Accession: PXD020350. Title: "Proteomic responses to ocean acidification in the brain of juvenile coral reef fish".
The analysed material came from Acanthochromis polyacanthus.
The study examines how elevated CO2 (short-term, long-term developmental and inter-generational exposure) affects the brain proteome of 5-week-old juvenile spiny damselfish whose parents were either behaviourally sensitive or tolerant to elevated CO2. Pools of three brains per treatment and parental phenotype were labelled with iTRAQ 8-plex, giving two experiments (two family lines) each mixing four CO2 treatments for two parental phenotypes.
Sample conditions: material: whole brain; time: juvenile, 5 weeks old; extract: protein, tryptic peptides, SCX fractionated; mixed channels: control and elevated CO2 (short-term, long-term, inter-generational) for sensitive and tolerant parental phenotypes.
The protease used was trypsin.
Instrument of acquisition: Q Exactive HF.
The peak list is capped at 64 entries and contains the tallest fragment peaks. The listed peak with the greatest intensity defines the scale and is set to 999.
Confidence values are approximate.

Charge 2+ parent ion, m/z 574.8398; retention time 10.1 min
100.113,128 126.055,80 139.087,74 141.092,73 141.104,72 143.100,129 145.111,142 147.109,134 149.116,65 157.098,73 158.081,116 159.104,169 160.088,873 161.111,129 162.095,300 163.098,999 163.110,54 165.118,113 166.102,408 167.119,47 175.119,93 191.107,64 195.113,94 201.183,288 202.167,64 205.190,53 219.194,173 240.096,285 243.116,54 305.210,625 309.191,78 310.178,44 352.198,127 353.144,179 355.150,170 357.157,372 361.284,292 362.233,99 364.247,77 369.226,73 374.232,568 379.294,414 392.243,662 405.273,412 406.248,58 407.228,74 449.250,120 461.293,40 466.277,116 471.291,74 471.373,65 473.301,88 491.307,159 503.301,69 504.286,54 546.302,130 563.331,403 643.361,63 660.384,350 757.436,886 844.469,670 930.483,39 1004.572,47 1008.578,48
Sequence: [iTRAQ8plex]-SPPPPPPR [99%]
Mods: an iTRAQ 8-plex tag on the N-terminus; Explained intensity: 24%; Bonds covered: 6 of 7; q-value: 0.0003; Neutral mass: 1147.665 Da
Fragment assignments: 757.436 [y7] | 392.243 [b1] | 563.331 [y5] | 660.384 [y6] | 546.302 [y5-NH3] | 352.198 [y3-NH3] | 449.250 [y4-NH3] | 466.277 [y4] | 175.119 [y1] | 364.247 [a1] | 471.291 [b2-H2O] | 369.226 [y3] | 643.361 [y6-NH3]